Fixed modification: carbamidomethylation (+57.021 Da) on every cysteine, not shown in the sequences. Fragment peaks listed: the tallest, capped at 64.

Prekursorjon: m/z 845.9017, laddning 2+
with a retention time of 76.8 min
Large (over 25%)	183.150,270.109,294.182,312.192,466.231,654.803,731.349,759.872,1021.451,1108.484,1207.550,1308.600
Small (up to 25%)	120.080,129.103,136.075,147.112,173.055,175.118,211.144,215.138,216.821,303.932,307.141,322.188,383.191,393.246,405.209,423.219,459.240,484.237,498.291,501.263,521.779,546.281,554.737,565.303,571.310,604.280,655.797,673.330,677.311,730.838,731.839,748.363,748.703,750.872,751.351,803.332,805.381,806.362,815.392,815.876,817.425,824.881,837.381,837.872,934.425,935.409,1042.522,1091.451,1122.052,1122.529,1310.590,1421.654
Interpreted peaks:
m/z 120.080: immonium F
m/z 173.055: b1
m/z 175.118: y1
m/z 183.150: internal PI-CO
m/z 211.144: internal PI
m/z 215.138: internal IT
m/z 270.109: b2
m/z 294.182: internal PIT-H2O
m/z 312.192: internal PIT
m/z 322.188: y2
m/z 383.191: b3
m/z 459.240: y3
m/z 466.231: b4-H2O
m/z 484.237: b4
m/z 498.291: internal PITVS
m/z 546.281: y4
m/z 554.737: y9++
m/z 565.303: b5-H2O
m/z 604.280: y10++
m/z 654.803: y11++
m/z 677.311: y5
m/z 750.872: y13-H2O++
m/z 751.351: y13-NH3++
m/z 759.872: y13++
m/z 805.381: y6
m/z 837.381: precursor-NH3++
m/z 934.425: y7
m/z 1021.451: y8
m/z 1091.451: y9-NH3
m/z 1108.484: y9
m/z 1207.550: y10
m/z 1308.600: y11
What it could be: {"[+43.0058]-EPITVSSEQMSHFR": 0.90}
Elemental formula: C71H111N21O25S; Precursor error: +6.4 ppm; Intensity explained: 69%; Bond coverage: 13 of 13; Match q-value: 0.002; Protein: Carbonic anhydrase 2 (Ca2, P00920); Taxon: Mus musculus; Precursor neutral mass: 1689.789 Da

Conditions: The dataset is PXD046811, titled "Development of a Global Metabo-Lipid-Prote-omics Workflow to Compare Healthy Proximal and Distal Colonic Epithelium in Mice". Source organism: Mus musculus. The sample: genotype: wild type; health: healthy. The digesting enzyme was trypsin. Note that the data were acquired on Q Exactive HF-X with HCD fragmentation.